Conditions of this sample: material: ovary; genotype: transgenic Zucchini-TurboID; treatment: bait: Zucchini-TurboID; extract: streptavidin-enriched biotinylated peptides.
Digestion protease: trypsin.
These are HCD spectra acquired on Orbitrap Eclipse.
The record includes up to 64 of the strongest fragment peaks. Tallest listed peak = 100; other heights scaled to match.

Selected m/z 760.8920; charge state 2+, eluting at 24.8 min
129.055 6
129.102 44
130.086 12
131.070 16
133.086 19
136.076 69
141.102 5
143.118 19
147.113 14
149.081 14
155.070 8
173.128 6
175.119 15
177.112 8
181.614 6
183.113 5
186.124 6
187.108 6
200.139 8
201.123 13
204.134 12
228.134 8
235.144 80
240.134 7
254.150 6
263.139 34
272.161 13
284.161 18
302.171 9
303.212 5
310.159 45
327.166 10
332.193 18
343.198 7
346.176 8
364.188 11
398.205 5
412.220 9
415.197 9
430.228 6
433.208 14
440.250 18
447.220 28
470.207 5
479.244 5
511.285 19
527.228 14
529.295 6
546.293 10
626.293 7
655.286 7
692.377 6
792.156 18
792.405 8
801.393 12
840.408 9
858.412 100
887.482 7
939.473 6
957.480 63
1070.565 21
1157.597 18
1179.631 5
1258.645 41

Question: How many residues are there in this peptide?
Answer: The peptide has 13 residues.

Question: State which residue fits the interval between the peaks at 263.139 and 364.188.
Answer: The spacing comes out at 101.049. That corresponds to threonine (T), residue mass 101.048.

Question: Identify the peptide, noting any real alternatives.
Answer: YVTSLVGK[Biotin]DGAGK - very likely

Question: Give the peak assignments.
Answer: y1-H2O 129.102 | y1-NH3 130.086 | Y immonium 136.076 | y1 147.113 | int. VT-CO 173.128 | int. VT-H2O 183.113 | y2-H2O 186.124 | y2-NH3 187.108 | int. VT 201.123 | y2 204.134 | a2 235.144 | b2 263.139 | int. TSL-H2O 284.161 | int. TSL 302.171 | y4 332.193 | b3-H2O 346.176 | b3 364.188 | b4-H2O 433.208 | y5 447.220 | int. K[Biotin]D 470.207 | y8++ 479.244 | int. GK[Biotin]D 527.228 | b5-H2O 546.293 | int. VGK[Biotin]D 626.293 | y6 801.393 | y7-H2O 840.408 | y7 858.412 | y8-H2O 939.473 | y8 957.480 | y9 1070.565 | y10 1157.597 | y11 1258.645

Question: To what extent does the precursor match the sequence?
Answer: The calculated m/z is 760.8925, so the error is -0.7 ppm.

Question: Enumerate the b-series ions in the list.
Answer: b2 and b3.